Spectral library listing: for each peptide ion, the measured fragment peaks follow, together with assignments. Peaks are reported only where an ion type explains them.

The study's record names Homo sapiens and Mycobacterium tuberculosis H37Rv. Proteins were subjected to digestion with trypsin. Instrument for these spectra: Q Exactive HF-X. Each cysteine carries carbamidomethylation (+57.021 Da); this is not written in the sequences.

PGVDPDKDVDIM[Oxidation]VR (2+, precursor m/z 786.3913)
• 155.0810(269) (b(2))
• 175.1190(97) (y(1))
• 213.0860(53) (int. DP)
• 226.1550(44) (a(3))
• 254.1500(177) (b(3))
• 341.1820(74) (a(4))
• 369.1770(999) (b(4))
• 456.2070(40) (int. DPDK)
• 470.3070(108) (y(4)-CH4SO)
• 534.3070(172) (y(4))
• 570.3040(91) (y(10)-CH4SO^2)
• 581.2560(85) (b(6))
• 602.3050(184) (y(10)^2)
• 627.8180(54) (y(11)-CH4SO^2)
• 649.3330(68) (y(5))
• 659.8200(98) (y(11)^2)
• 670.3020(40) (int. PDKDVD)
• 684.4000(51) (y(6)-CH4SO)
• 705.8640(49) (y(13)-CH4SO^2)
• 709.3520(48) (b(7))
• 737.8630(94) (y(13)^2)
• 748.4020(92) (y(6))
• 754.3910(804) (p-CH4SO^2)
• 777.3820(55) (p-H2O^2)
• 777.8840(69) (p-NH3^2)
• 799.4300(77) (y(7)-CH4SO)
• 863.4300(106) (y(7))
• 927.5250(87) (y(8)-CH4SO)
• 991.5220(103) (y(8))
• 1038.4720(108) (b(10))
• 1106.5439(49) (y(9))
• 1139.6040(420) (y(10)-CH4SO)
• 1203.6040(442) (y(10))
• 1254.6290(35) (y(11)-CH4SO)
• 1318.6290(46) (y(11))
Conf.: near certain, 99%